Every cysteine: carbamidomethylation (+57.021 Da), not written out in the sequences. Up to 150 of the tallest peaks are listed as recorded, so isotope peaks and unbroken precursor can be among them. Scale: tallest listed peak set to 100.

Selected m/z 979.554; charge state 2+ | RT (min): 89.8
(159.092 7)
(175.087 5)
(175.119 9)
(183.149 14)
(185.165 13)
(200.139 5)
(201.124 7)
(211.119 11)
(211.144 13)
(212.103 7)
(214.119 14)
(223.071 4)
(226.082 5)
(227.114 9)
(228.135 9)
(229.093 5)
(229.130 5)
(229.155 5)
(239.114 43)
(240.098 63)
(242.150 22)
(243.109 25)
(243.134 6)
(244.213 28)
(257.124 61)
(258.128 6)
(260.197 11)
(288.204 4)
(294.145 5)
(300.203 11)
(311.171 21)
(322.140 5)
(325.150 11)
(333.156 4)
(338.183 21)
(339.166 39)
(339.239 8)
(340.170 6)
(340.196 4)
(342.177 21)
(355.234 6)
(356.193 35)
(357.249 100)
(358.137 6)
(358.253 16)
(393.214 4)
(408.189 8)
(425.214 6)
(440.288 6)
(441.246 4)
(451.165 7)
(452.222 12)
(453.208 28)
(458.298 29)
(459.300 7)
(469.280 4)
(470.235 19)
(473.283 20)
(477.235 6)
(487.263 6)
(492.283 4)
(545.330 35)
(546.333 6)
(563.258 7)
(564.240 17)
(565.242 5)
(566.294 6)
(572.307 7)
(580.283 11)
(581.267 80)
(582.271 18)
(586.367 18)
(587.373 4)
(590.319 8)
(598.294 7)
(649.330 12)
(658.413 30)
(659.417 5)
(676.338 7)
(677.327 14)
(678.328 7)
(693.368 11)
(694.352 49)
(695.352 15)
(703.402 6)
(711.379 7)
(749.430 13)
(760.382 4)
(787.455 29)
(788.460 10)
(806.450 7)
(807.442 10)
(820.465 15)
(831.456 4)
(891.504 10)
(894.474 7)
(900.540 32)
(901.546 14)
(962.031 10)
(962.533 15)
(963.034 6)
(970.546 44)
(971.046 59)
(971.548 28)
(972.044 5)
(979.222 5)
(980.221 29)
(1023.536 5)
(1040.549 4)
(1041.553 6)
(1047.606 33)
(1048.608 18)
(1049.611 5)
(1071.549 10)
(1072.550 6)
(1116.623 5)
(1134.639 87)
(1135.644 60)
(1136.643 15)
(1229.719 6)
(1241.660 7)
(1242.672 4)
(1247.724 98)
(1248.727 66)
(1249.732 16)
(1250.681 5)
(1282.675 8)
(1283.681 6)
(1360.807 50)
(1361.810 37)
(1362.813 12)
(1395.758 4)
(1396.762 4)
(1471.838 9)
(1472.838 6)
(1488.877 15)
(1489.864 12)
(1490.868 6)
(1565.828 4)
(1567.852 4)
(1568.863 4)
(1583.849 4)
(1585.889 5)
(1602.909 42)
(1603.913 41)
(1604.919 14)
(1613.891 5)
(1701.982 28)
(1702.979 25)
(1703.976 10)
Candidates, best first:
#1 QQVNQLLSFLELSTPLK, near certain
Mods: none; Formula: C89H148N22O27; Monoisotopic mass: 1957.0884 Da; Matched intensity: 78%; Backbone bonds with an ion: 14 of 16; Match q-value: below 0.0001; Organism: Entamoeba histolytica; Neutral mass: 1957.093 Da
Fragment assignments:
260.20: y2
357.25: y3
458.30: y4
545.33: y5
658.41: y6
787.46: y7
900.54: y8
1047.61: y9
1134.64: y10
1247.72: y11
1360.81: y12
1488.88: y13
1602.91: y14
1701.98: y15
257.12: b2
356.19: b3
470.24: b4
598.29: b5
711.38: b6
339.24: y3-H2O
440.29: y4-H2O
1116.62: y10-H2O
1229.72: y11-H2O
1471.84: y13-NH3
1585.89: y14-NH3
239.11: b2-H2O
240.10: b2-NH3
338.18: b3-H2O
339.17: b3-NH3
452.22: b4-H2O
453.21: b4-NH3
580.28: b5-H2O
581.27: b5-NH3
693.37: b6-H2O
694.35: b6-NH3
806.45: b7-H2O
807.44: b7-NH3
894.47: b8-NH3
1040.55: b9-H2O
1282.68: b11-H2O
1395.76: b12-H2O
1583.85: b14-H2O
229.13: a2
970.55: precursor-H2O(2+)
971.05: precursor-NH3(2+)
183.15: internal PL-CO
200.14: internal QV-CO
201.12: internal LS
211.14: internal PL
214.12: internal VN
228.14: internal QV
242.15: internal QL
243.11: internal NQ
243.13: internal LE
342.18: internal QVN
355.23: internal QLL
477.24: internal SFLE
258.13: b2 isotope
340.17: b3-NH3 isotope
358.25: y3 isotope
459.30: y4 isotope
546.33: y5 isotope
582.27: b5-NH3 isotope
659.42: y6 isotope
695.35: b6-NH3 isotope
788.46: y7 isotope
901.55: y8 isotope
971.55: precursor-NH3(2+) isotope
972.04: precursor-NH3(2+) 2nd isotope
1041.55: b9-H2O isotope
1048.61: y9 isotope
1049.61: y9 2nd isotope
1135.64: y10 isotope
1136.64: y10 2nd isotope
1248.73: y11 isotope
1249.73: y11 2nd isotope
1283.68: b11-H2O isotope
1361.81: y12 isotope
1362.81: y12 2nd isotope
1396.76: b12-H2O isotope
1472.84: y13-NH3 isotope
1603.91: y14 isotope
1604.92: y14 2nd isotope
1702.98: y15 isotope
1703.98: y15 2nd isotope

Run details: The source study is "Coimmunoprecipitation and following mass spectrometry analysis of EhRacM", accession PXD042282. The sample derives from Entamoeba histolytica HM-1:IMSS. Sample details: strain: HM-1:IMSS; material: trophozoites; genotype: empty vector (pEhEx-HA mock); treatment: DSP crosslinking; medium: BIS medium; extract: anti-HA co-immunoprecipitation eluate. Protein digestion was performed with trypsin. Acquisition was done on Orbitrap Fusion Lumos.